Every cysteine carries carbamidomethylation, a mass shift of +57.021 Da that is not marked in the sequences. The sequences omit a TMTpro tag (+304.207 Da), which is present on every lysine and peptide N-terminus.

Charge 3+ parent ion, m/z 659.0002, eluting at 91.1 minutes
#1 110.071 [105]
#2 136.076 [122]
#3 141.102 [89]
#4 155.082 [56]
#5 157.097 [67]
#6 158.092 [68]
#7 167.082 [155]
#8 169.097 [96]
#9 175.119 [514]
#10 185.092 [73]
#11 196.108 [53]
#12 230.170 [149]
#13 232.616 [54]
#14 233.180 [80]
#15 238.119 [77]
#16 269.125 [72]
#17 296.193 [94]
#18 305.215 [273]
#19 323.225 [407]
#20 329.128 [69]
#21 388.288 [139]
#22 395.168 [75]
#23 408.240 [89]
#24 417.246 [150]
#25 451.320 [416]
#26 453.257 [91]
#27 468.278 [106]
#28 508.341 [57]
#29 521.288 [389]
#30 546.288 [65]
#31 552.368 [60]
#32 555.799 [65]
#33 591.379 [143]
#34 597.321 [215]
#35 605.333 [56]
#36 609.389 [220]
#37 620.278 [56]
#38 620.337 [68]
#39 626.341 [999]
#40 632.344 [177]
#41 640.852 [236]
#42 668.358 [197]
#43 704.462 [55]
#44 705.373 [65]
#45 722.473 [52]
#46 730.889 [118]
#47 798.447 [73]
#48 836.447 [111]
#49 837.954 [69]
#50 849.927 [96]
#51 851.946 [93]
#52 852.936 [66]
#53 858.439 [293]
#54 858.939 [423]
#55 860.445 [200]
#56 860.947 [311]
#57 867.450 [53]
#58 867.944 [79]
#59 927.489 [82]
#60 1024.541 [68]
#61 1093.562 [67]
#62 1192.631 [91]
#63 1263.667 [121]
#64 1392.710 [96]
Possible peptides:
1. YEAVS[+79.9663]PERLELER | 99%
PTMs: phosphorylation on S5
Precursor error: +0.2 ppm
Matched intensity: 44%
Cleavages seen: 8 of 12
Species: Homo sapiens
Observed mass: 1973.979 Da
Stretches of unproven order: V4-S5, P6-E7, R8-L9, L11-E12
Peaks accounted for:
ion	m/z
immonium Y	136.076
y1-17	158.092
y1	175.119
intact tag	305.215
y6^2+	408.240
y3	417.246
b1	468.278
y8^2+	521.288
y4	546.288
y9-98^2+	555.799
b2	597.321
y10-98^2+	605.333
precursor-98^3+	626.341
y11-98^2+	640.852
b3	668.358
y12-98^2+	705.373
b10-98^2+	730.889
y6-17	798.447
b5-98	836.447
b12-98^2+	851.946
y7-17	927.489
y8-17	1024.541

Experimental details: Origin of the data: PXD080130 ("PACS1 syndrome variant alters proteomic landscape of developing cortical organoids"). Sample organism: Homo sapiens. Sample details: material: cortical organoids. Enzyme used for proteolysis: trypsin. Acquisition details: instrument Orbitrap Fusion Lumos, fragmentation HCD.